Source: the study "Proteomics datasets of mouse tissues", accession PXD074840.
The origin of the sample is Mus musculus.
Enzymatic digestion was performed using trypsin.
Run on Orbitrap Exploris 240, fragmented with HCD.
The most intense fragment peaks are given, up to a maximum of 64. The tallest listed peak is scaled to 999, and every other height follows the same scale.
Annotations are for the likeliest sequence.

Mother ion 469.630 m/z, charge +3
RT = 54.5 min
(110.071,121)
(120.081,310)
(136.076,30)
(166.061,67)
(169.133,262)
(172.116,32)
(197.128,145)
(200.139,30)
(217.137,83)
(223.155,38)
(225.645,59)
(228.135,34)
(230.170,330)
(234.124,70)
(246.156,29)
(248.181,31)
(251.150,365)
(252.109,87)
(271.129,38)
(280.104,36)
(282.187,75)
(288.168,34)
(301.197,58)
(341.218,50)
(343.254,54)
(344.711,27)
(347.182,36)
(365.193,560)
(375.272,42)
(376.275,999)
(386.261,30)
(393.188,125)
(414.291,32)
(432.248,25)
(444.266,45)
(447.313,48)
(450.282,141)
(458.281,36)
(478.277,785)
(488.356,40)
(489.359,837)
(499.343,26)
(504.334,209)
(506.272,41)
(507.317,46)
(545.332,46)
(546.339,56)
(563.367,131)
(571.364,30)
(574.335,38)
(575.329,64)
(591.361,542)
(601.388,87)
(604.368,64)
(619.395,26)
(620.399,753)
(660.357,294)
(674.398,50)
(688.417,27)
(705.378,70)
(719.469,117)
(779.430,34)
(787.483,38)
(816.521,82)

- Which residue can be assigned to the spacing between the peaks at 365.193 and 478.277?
  Spacing 113.084 -> leucine or isoleucine (L/I), residue mass 113.084.

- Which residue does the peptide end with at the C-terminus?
  Lysine, i.e. K.

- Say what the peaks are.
  imm H 110.07
int PV-CO 169.13
int PV 197.13
int NL-CO 200.14
a(2) 223.16
int NL 228.14
cleaved tag 230.17
b(2) 251.15
int HN 252.11
int NLI 341.22
b(6)++ 344.71
b(3)-H2O 347.18
b(3) 365.19
y(1) 376.28
a(4) 450.28
b(4) 478.28
y(2) 489.36
a(5) 563.37
b(5)-NH3 574.34
b(5) 591.36
y(3) 620.40
b(6) 688.42
y(4) 719.47
b(7) 787.48
y(5) 816.52

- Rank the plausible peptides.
  IHNLIPVMLK[TMT6plex]
Match confidence: 99%